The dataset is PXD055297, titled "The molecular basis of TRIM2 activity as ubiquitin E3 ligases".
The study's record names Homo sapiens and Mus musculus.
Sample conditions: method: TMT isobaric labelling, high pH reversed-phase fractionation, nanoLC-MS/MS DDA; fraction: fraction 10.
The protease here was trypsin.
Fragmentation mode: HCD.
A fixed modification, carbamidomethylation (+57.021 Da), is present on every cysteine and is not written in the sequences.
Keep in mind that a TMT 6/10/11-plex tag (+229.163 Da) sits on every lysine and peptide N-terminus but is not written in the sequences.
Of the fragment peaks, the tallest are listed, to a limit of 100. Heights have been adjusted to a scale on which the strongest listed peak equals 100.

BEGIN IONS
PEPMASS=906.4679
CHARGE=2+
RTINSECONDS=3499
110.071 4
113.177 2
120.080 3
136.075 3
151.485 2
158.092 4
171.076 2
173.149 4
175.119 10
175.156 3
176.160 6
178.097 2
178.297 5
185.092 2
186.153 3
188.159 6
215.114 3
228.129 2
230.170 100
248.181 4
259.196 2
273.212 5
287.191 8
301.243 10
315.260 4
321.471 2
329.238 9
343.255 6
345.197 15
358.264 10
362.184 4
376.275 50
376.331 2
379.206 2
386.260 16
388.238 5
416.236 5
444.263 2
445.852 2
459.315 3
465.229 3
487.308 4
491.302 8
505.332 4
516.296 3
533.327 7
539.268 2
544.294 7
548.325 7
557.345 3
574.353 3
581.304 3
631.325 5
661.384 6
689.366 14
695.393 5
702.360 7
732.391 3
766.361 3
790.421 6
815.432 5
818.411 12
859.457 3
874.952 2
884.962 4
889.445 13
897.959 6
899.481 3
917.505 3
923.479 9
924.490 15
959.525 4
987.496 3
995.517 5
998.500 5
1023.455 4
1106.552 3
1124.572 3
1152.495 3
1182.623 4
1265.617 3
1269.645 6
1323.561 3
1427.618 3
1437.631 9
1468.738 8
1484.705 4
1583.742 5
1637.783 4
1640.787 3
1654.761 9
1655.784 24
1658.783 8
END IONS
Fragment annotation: 230.17: cleaved tag; 376.28: y1; 386.26: b2; 689.37: b5; 889.45: b7; 818.41: b6; 301.24: a1; 358.26: a2; 329.24: b1; 923.48: y6; 491.30: y2; 548.33: y3; 897.96: prec-NH3++; 695.39: y4; 487.31: b3; 120.08: immonium F; 459.32: a3
Candidate sequences:
1. VGTSDEAPMFGDK	0.99
Elemental formula: C73[13C]8H128N16[15N]2O26S
Monoisotopic mass: 1810.9177 Da
Share of listed intensity explained: 44%
Bond coverage: 10 of 12
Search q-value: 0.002
Organism: Mus musculus
Order not fixed by the main ion series: S4-D5, P8-M9